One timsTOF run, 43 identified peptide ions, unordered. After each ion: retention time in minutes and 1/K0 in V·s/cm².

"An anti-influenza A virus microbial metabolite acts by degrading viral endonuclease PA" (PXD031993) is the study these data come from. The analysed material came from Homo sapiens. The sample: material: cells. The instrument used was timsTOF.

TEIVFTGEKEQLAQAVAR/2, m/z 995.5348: 45.4 min, 1/K0 1.252
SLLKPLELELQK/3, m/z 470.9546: 56.0 min, 1/K0 0.771
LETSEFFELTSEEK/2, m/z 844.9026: 62.8 min, 1/K0 1.074
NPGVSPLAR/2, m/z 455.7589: 18.6 min, 1/K0 0.800
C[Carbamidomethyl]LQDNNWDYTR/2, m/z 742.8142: 30.8 min, 1/K0 1.006
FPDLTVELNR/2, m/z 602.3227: 59.1 min, 1/K0 0.930
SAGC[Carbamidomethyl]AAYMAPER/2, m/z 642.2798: 18.3 min, 1/K0 0.952
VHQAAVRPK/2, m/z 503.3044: 5.9 min, 1/K0 0.863
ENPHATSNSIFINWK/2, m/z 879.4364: 47.3 min, 1/K0 1.119
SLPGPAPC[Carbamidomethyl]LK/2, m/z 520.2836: 32.0 min, 1/K0 0.838
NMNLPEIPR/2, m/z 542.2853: 46.4 min, 1/K0 0.838
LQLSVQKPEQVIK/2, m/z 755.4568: 36.3 min, 1/K0 1.057
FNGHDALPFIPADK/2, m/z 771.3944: 56.0 min, 1/K0 1.039
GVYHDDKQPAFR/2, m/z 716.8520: 10.9 min, 1/K0 0.978
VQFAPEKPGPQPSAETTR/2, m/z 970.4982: 22.5 min, 1/K0 1.143
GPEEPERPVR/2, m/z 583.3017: 7.6 min, 1/K0 0.885
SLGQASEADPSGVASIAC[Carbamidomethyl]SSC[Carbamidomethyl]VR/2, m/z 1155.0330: 43.5 min, 1/K0 1.260
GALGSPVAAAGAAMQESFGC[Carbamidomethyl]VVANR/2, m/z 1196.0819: 77.1 min, 1/K0 1.290
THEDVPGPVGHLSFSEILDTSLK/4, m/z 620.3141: 71.6 min, 1/K0 0.816
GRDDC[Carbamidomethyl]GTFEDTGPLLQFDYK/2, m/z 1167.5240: 62.3 min, 1/K0 1.252
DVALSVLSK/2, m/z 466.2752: 44.1 min, 1/K0 0.819
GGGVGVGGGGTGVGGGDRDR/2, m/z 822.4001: 9.7 min, 1/K0 1.123
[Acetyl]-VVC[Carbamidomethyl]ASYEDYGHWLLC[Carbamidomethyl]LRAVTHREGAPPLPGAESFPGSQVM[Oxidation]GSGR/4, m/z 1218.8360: 69.0 min, 1/K0 1.229
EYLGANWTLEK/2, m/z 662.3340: 50.6 min, 1/K0 0.967
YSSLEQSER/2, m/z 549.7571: 9.8 min, 1/K0 0.882
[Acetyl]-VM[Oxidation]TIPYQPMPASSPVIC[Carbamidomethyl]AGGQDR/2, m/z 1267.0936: 52.5 min, 1/K0 1.325
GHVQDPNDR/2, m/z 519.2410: 5.5 min, 1/K0 0.860
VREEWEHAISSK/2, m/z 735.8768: 17.7 min, 1/K0 1.019
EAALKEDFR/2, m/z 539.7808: 34.3 min, 1/K0 0.880
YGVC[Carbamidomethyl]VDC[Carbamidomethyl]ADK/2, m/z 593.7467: 19.4 min, 1/K0 0.905
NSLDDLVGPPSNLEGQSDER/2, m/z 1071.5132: 52.2 min, 1/K0 1.207
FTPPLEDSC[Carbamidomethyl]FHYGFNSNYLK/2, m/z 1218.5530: 65.0 min, 1/K0 1.312
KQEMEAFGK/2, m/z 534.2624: 11.6 min, 1/K0 0.867
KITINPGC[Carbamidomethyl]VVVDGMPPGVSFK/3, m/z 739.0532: 66.3 min, 1/K0 0.917
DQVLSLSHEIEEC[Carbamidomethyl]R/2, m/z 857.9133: 43.4 min, 1/K0 1.126
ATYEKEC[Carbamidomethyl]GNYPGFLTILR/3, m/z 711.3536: 64.4 min, 1/K0 0.886
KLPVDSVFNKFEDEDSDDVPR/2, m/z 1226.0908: 54.0 min, 1/K0 1.283
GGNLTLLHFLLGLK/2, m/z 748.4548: 85.6 min, 1/K0 1.078
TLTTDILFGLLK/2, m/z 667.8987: 88.5 min, 1/K0 0.972
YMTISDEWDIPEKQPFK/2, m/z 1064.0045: 60.5 min, 1/K0 1.218
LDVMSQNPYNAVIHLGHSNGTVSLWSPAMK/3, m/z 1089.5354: 77.5 min, 1/K0 1.100
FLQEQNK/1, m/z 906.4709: 10.3 min, 1/K0 1.119
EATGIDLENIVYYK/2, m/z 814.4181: 67.5 min, 1/K0 1.074